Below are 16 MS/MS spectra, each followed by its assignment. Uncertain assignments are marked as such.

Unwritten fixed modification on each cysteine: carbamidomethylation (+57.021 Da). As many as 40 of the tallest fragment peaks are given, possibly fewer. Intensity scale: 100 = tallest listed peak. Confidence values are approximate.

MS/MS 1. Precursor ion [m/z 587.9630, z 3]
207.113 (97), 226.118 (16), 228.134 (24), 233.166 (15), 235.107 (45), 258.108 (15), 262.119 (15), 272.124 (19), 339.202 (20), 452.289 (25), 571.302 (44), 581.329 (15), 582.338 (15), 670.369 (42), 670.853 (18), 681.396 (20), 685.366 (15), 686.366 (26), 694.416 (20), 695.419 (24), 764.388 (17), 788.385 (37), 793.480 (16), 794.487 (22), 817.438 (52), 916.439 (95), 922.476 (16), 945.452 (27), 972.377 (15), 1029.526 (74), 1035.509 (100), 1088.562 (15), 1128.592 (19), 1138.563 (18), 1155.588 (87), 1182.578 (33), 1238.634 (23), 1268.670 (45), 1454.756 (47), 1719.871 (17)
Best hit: AYAAEQVLGAGFNWHK (prob. 90%)
Protein: LIM zinc-binding domain-containing protein (NEMVEDRAFT_v1g214299, A7SLW0)
Protein positions: 95-110
Species: Nematostella vectensis
Residues whose order the peaks leave open: A1-Y2, A3-Q6, G9-A10, G11-K16
Fragment matches:
ion	m/z
a2	207.11
b2	235.11
internal AAE	272.12
y14²⁺	764.39
y6	788.39
y8	916.44
y9	1029.53
y10	1128.59

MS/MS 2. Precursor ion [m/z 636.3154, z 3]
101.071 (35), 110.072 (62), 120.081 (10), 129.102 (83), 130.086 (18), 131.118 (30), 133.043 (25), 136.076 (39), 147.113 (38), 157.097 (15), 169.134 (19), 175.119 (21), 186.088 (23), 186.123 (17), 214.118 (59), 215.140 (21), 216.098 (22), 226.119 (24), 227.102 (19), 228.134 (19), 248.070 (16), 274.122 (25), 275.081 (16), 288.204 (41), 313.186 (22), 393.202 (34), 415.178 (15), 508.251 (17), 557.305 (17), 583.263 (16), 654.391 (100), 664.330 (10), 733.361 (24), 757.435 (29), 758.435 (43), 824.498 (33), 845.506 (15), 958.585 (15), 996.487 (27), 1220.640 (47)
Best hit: STRYPQPEGNLGETMVK (prob. 90%)
Protein: Endophilin-A (NEMVEDRAFT_v1g194841, A7SYP4)
Protein positions: 83-99
Species: Nematostella vectensis
Residues whose order the peaks leave open: S1-Y4, P5-Q6, P7-L11, G12-V16
Fragment matches:
ion	m/z
Imm-Q	101.07
y1-H2O	129.10
y1-NH3	130.09
Imm-Y	136.08
y1	147.11
b4	508.25
y6	664.33
b6	733.36

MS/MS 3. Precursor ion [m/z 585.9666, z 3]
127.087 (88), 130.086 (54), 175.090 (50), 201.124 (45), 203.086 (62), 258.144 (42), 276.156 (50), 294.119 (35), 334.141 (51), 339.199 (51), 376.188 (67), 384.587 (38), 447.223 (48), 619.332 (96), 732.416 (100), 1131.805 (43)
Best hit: AMIDFIADFLETIEK (prob. 90%)
Protein: Aromatic-L-amino-acid decarboxylase (NEMVEDRAFT_v1g204120, A7RYR9)
Protein positions: 12-26
Species: Nematostella vectensis
Residues whose order the peaks leave open: A1-M2, I3-F9, E11-I13, E14-K15
Fragment matches:
ion	m/z
y1-NH3	130.09
a2	175.09
b2	203.09
y2-H2O	258.14
y2	276.16
internal ADF	334.14
internal IDF	376.19
internal DFIA	447.22
y5	619.33
y6	732.42

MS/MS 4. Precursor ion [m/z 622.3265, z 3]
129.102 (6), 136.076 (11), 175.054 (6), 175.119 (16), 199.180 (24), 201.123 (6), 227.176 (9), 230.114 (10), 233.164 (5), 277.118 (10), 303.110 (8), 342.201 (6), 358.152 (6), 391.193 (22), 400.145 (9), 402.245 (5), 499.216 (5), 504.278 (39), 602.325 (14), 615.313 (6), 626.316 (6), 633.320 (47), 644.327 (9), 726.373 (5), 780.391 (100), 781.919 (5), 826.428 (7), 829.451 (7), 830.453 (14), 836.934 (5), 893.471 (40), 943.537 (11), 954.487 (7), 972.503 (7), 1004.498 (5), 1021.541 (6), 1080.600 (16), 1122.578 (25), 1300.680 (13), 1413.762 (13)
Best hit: LLDSNTVTQLFELSER (prob. 99%)
Protein: Proteasome subunit alpha type (NEMVEDRAFT_v1g238636, A7RIX7)
Protein positions: 60-75
Species: Nematostella vectensis
Residues whose order the peaks leave open: S4-T6, S14-E15
Fragment matches:
ion	m/z
y1	175.12
a2	199.18
internal TV	201.12
b2	227.18
internal TQ	230.11
internal FE	277.12
b3	342.20
y3	391.19
y4	504.28
y10-H2O²⁺	602.33
y5-H2O	615.31
b6-H2O	626.32
y5	633.32
b6	644.33
b7-NH3	726.37
y6	780.39
b8-H2O	826.43
y7	893.47
b9-H2O	954.49
b9	972.50
y8-NH3	1004.50
y8	1021.54
y9	1122.58

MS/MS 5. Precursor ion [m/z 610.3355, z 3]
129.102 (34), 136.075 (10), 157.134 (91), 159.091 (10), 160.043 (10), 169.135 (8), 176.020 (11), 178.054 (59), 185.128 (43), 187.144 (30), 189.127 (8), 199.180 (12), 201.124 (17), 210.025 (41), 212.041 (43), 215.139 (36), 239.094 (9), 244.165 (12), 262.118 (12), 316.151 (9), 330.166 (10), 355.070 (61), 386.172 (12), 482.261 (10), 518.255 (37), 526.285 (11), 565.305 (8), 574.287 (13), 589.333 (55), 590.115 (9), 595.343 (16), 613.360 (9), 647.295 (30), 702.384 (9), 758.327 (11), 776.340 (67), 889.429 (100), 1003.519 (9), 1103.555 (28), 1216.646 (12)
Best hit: AIVDTIITIIEENGEAK (prob. 90%)
Protein: Coatomer subunit gamma (NEMVEDRAFT_v1g186367, A7S6Q5)
Protein positions: 416-432
Species: Nematostella vectensis
Residues whose order the peaks leave open: A1-I2, V3-I6, T8-I9, N13-K17
Fragment matches:
ion	m/z
y1-H2O	129.10
a2	157.13
b2	185.13
internal TI-CO	187.14
y2-NH3	201.12
internal TI	215.14
internal VDT	316.15
y3-NH3	330.17
b5-H2O	482.26
y5	518.26
b6-H2O	595.34
b6	613.36
y6	647.30
y7-H2O	758.33
y7	776.34
y8	889.43
y10	1103.56
y11	1216.65

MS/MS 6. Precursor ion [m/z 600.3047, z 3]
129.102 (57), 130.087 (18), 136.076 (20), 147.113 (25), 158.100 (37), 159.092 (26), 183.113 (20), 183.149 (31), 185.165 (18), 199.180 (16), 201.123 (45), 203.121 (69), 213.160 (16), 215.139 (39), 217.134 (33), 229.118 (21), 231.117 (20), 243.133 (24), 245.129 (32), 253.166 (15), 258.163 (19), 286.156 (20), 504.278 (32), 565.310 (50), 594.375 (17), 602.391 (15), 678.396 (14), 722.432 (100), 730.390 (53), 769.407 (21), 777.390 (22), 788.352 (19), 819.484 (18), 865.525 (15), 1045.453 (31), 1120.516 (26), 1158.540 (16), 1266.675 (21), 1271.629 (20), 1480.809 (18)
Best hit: IEWVLIEQACAMHAK (prob. 90%)
Protein: Long-chain-fatty-acid--CoA ligase (NEMVEDRAFT_v1g239941, A7RQC0)
Protein positions: 147-161
Species: Nematostella vectensis
Residues whose order the peaks leave open: I1-E2, W3-V4, E7-Q8, A9-A14
Fragment matches:
ion	m/z
y1-H2O	129.10
y1-NH3	130.09
y1	147.11
Imm-W	159.09
y2-NH3	201.12
a2	215.14
b2	243.13
y7	788.35
y9	1045.45
y10	1158.54
y11	1271.63

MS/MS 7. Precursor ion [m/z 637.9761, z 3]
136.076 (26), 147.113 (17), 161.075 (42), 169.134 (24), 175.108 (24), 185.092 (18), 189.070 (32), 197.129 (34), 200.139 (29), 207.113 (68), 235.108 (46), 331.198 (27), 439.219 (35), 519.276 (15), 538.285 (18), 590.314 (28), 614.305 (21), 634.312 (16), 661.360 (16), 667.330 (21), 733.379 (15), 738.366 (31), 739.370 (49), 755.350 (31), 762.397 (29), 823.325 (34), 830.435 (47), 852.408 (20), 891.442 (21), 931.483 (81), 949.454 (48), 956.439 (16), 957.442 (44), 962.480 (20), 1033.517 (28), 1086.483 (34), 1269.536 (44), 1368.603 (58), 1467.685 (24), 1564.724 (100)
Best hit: SFLPVVSSGSKPGMCACK (prob. 90%)
Protein: Dihydropyrimidine dehydrogenase [NADP(+)] (NEMVEDRAFT_v1g190441, A7SJG5)
Protein positions: 308-325
Species: Nematostella vectensis
Residues whose order the peaks leave open: S1-F2, S7-K11, P12-C17
Fragment matches:
ion	m/z
y1	147.11
a2	207.11
b2	235.11
y7	823.33
y12	1269.54
y13	1368.60
y14	1467.69
y15	1564.72

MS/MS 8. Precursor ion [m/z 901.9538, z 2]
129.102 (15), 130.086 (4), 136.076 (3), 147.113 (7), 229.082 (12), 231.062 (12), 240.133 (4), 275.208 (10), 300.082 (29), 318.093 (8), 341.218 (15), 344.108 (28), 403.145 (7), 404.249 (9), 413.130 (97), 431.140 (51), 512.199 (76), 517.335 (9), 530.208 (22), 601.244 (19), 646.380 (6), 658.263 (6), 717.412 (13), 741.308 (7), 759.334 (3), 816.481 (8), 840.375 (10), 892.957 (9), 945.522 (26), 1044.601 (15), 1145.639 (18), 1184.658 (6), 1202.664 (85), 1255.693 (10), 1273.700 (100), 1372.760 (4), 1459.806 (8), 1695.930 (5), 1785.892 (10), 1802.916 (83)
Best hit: [Acetyl]-ADDSVAGTVEVAEIEKK (prob. 99%)
Protein: Mitochondrial carnitine/acylcarnitine carrier protein (NEMVEDRAFT_v1g242628, A7S3K4)
Protein positions: 2-18
Species: Nematostella vectensis
Residues whose order the peaks leave open: A1-D2
Fragment matches:
ion	m/z
y1-H2O	129.10
y1-NH3	130.09
y1	147.11
b2	229.08
internal DD	231.06
y2	275.21
internal DDS-H2O	300.08
internal DDS	318.09
b3	344.11
a4	403.15
y3	404.25
b4-H2O	413.13
b4	431.14
b5-H2O	512.20
y4	517.34
b5	530.21
b6	601.24
y5	646.38
b7	658.26
y6	717.41
b8-H2O	741.31
y7	816.48
b9-H2O	840.38
prec-H2O²⁺	892.96
y8	945.52
y9	1044.60
y10	1145.64
y11-H2O	1184.66
y11	1202.66
y12-H2O	1255.69
y12	1273.70
y13	1372.76
y14	1459.81

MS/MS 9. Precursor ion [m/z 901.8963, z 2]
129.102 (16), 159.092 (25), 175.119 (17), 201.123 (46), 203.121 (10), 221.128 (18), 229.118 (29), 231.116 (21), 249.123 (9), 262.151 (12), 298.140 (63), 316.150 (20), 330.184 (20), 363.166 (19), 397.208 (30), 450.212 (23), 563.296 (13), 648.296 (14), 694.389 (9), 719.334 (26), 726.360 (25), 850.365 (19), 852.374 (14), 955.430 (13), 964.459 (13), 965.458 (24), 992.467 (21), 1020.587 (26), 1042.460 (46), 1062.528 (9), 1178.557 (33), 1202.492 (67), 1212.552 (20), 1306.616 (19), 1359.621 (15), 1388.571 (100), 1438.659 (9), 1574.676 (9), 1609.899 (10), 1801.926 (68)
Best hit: DISVWCSNDYLGMSR (prob. 99%)
Protein: 5-aminolevulinate synthase (NEMVEDRAFT_v1g90289, A7RQQ4)
Protein positions: 141-155
Species: Nematostella vectensis
Residues whose order the peaks leave open: D1-I2, N8-D9, G12-M13
Fragment matches:
ion	m/z
Imm-W	159.09
y1	175.12
a2	201.12
b2	229.12
y2	262.15
b3-H2O	298.14
b3	316.15
b4-H2O	397.21
y4	450.21
y5	563.30
y6	726.36
y8	955.43
y9	1042.46
y10	1202.49
y11	1388.57
y13	1574.68

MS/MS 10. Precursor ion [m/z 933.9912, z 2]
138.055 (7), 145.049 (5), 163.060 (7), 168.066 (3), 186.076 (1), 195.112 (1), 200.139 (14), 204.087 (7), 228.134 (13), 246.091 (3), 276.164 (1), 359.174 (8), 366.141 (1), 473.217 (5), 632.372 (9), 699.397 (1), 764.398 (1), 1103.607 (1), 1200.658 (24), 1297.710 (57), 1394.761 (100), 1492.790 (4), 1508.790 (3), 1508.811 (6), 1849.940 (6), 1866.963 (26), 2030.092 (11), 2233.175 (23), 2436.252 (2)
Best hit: NLMNPPPGTVVDKEVTR (prob. 99%)
Residues whose order the peaks leave open: N1-L2, G8-D12, K13-V15, T16-R17
Fragment matches:
ion	m/z
internal PP	195.11
a2	200.14
b2	228.13
internal MN	246.09
y2	276.16
b3	359.17
b4	473.22
y5	632.37
y10	1103.61
y11	1200.66
y12	1297.71
y13	1394.76
y14	1508.81
prec	1866.96

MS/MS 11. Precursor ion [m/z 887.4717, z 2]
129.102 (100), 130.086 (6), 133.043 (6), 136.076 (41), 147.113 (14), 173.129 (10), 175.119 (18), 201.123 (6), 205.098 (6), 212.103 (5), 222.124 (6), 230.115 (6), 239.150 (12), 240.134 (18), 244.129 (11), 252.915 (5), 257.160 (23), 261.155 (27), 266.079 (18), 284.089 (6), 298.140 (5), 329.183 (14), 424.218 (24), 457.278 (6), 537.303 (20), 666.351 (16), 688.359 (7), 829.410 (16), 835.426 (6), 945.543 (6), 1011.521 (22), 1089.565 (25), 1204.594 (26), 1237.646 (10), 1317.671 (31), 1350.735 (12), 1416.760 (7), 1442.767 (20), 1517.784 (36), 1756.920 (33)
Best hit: KQTVLDFLYELYNK (prob. 99%)
Residues whose order the peaks leave open: K1-Q2, F7-L8
Fragment matches:
ion	m/z
y1-H2O	129.10
y1-NH3	130.09
Imm-Y	136.08
y1	147.11
internal TV-CO	173.13
internal TV	201.12
internal QT-H2O	212.10
internal QT	230.12
b2-H2O	239.15
b2-NH3	240.13
y2-NH3	244.13
b2	257.16
y2	261.16
internal QTV	329.18
y3	424.22
b4	457.28
y4	537.30
y5	666.35
y6	829.41
b8	945.54
y8	1089.57
y9	1204.59
b10	1237.65
y10	1317.67
b11	1350.74
y11	1416.76
y12	1517.78

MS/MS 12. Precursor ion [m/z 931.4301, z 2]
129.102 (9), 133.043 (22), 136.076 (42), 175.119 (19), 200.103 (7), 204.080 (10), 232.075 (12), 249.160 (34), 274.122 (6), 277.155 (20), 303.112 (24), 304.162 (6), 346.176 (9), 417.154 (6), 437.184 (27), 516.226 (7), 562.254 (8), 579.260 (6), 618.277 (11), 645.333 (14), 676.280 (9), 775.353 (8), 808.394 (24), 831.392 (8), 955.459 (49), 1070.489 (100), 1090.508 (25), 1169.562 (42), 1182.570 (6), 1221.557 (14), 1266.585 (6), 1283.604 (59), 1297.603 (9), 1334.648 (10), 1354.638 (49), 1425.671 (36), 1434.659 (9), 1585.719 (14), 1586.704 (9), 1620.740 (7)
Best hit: YLCAANVDFYNNLER (prob. 99%)
Protein: Glycogen [starch] synthase (NEMVEDRAFT_v1g164483, A7RZD4)
Protein positions: 202-216
Species: Nematostella vectensis
Residues whose order the peaks leave open: Y1-L2, N11-L13
Fragment matches:
ion	m/z
Imm-C(cam)	133.04
Imm-Y	136.08
y1	175.12
internal CA-CO	204.08
internal CA	232.08
a2	249.16
internal LC	274.12
b2	277.16
internal CAA	303.11
y2	304.16
internal CAAN	417.15
b3	437.18
b5	579.26
y5	645.33
b6-NH3	676.28
b7-NH3	775.35
y6	808.39
y7	955.46
y8	1070.49
y9	1169.56
y10-NH3	1266.59
y10	1283.60
y11	1354.64
y12	1425.67
y13	1585.72

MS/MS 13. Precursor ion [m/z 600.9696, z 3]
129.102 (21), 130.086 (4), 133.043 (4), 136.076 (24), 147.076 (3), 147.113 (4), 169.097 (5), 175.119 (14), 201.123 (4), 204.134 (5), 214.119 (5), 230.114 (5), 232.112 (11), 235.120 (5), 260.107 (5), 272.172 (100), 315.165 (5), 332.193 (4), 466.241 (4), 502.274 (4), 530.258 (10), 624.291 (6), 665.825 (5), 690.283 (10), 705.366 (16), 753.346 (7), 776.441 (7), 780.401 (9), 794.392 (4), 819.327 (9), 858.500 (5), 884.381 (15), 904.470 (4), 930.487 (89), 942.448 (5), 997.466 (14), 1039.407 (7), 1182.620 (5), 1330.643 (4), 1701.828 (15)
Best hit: VNEKPHVIMEYEQGK (prob. 99%)
Protein: HTH cro/C1-type domain-containing protein (NEMVEDRAFT_v1g191780, A7SNR0)
Protein positions: 99-113
Species: Nematostella vectensis
Residues whose order the peaks leave open: E3-K4, P5-H6, Y11-E12
Fragment matches:
ion	m/z
y1-H2O	129.10
y1-NH3	130.09
Imm-Y	136.08
y1	147.11
y2	204.13
b2	214.12
a3	315.17
y3	332.19
y5	624.29
y11²⁺	665.83
b6	705.37
y6	753.35
y13²⁺	794.39
y7	884.38
y8	997.47
y11	1330.64
y14	1701.83

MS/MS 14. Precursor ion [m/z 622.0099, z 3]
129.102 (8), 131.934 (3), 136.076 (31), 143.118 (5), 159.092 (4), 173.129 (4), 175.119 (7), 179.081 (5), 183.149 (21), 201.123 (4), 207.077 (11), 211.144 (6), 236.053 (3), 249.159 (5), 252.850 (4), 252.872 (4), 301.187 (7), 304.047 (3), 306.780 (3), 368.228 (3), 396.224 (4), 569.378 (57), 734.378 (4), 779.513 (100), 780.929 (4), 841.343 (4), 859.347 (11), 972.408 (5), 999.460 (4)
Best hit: ETWCPGAGLLPLPLLAR (prob. 90%)
Protein: Centromere-associated protein E (NEMVEDRAFT_v1g194682, A7SY31)
Protein positions: 408-424
Species: Nematostella vectensis
Residues whose order the peaks leave open: E1-G8, P11-L12, P13-A16
Fragment matches:
ion	m/z
Imm-W	159.09
y1	175.12
internal LP-CO	183.15
internal LP	211.14
internal PGAGL	396.22
y5	569.38
y7	779.51
b8-H2O	841.34
b8	859.35

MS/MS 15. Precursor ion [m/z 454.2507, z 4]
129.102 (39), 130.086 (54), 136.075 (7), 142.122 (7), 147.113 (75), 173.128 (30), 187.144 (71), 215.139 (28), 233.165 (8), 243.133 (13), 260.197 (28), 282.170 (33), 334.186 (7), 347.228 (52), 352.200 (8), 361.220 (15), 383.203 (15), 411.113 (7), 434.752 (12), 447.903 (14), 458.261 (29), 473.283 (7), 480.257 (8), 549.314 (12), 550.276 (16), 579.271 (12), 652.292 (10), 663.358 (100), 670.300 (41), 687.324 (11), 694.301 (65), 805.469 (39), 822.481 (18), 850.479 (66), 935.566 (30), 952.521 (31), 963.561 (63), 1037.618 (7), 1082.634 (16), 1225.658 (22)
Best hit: LTHQKLELFDNQSIK (prob. 99%)
Protein: Vitellogenin (NEMVEDRAFT_v1g205229, A7S177)
Protein positions: 1322-1336
Species: Nematostella vectensis
Residues whose order the peaks leave open: L1-T2, K5-L6, F9-D10, N11-Q12
Fragment matches:
ion	m/z
y1-H2O	129.10
y1-NH3	130.09
y1	147.11
a2	187.14
b2	215.14
internal LE	243.13
y2	260.20
b3-H2O	334.19
y3	347.23
b3	352.20
b6²⁺	361.22
y4-NH3	458.26
b8-H2O²⁺	473.28
b4	480.26
y6-NH3	687.32
a7	822.48
b7	850.48
a8	935.57
b8	963.56
b10	1225.66

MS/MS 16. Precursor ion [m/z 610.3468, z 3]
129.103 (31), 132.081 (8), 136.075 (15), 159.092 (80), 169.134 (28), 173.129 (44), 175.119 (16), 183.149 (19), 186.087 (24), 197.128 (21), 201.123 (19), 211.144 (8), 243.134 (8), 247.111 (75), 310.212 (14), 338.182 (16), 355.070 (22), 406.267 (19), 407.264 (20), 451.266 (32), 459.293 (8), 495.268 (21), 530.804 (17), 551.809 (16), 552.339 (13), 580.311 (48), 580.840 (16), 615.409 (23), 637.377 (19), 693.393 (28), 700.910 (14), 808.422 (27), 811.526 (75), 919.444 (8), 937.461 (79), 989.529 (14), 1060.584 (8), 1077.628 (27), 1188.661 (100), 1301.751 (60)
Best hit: SLNAAEVFWPVLLELK (prob. 60%)
Fragment matches:
ion	m/z
y1-H2O	129.10
Imm-W	159.09
a2	173.13
b2	201.12
internal PVL	310.21
y7²⁺	406.27
internal PVLLE	552.34
y5	615.41
y7	811.53

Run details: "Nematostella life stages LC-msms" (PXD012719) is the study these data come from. Species of origin: Nematostella vectensis. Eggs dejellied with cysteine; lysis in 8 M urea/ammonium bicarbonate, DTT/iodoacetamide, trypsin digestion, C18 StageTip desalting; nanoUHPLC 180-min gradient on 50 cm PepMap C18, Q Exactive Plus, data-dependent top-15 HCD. Protease used: trypsin. Charge deconvolution was applied to those fragments whose charge was readable.